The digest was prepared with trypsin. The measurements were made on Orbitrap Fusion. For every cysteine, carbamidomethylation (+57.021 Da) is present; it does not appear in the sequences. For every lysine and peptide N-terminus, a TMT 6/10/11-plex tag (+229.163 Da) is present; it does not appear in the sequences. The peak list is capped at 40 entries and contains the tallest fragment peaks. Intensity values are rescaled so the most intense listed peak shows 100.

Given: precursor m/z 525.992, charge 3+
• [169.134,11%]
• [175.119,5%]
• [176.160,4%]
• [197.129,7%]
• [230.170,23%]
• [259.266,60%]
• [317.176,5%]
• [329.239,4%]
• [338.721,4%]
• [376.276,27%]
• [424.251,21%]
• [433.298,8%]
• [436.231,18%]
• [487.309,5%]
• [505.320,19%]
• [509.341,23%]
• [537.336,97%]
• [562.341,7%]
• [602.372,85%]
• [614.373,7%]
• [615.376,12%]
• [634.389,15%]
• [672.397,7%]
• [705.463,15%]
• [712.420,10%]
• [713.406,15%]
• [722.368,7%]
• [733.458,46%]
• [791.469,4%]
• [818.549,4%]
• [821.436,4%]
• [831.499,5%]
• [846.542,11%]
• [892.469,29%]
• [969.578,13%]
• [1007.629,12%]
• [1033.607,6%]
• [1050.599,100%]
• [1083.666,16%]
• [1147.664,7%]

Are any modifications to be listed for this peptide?
None.

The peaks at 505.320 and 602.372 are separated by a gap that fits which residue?
The gap is 97.052, which matches proline (P), residue mass 97.053.

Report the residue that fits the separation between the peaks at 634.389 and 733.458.
With a residue mass of 99.068, valine (V) matches the gap of 99.069.

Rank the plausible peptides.
1. HGIPVLQPEK - very strong, 99%

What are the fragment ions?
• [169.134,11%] int(PV-CO)
• [175.119,5%] unassigned
• [176.160,4%] unassigned
• [197.129,7%] int(PV)
• [230.170,23%] tag ion
• [259.266,60%] unassigned
• [317.176,5%] unassigned
• [329.239,4%] unassigned
• [338.721,4%] unassigned
• [376.276,27%] y1
• [424.251,21%] b2
• [433.298,8%] unassigned
• [436.231,18%] unassigned
• [487.309,5%] y2-H2O
• [505.320,19%] y2
• [509.341,23%] a3
• [537.336,97%] b3
• [562.341,7%] unassigned
• [602.372,85%] y3
• [614.373,7%] unassigned
• [615.376,12%] unassigned
• [634.389,15%] b4
• [672.397,7%] unassigned
• [705.463,15%] a5
• [712.420,10%] y4-H2O
• [713.406,15%] y4-NH3
• [722.368,7%] unassigned
• [733.458,46%] b5
• [791.469,4%] unassigned
• [818.549,4%] a6
• [821.436,4%] unassigned
• [831.499,5%] unassigned
• [846.542,11%] b6
• [892.469,29%] unassigned
• [969.578,13%] unassigned
• [1007.629,12%] unassigned
• [1033.607,6%] unassigned
• [1050.599,100%] unassigned
• [1083.666,16%] unassigned
• [1147.664,7%] unassigned

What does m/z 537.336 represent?
m/z 537.336 is identified as b3, representing the first 3 residues (HGI), charge 1+.

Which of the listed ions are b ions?
b2, b3, b4, b5 and b6.

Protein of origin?
Methionyl-tRNA formyltransferase (fmt, P94463), residues 56 to 65.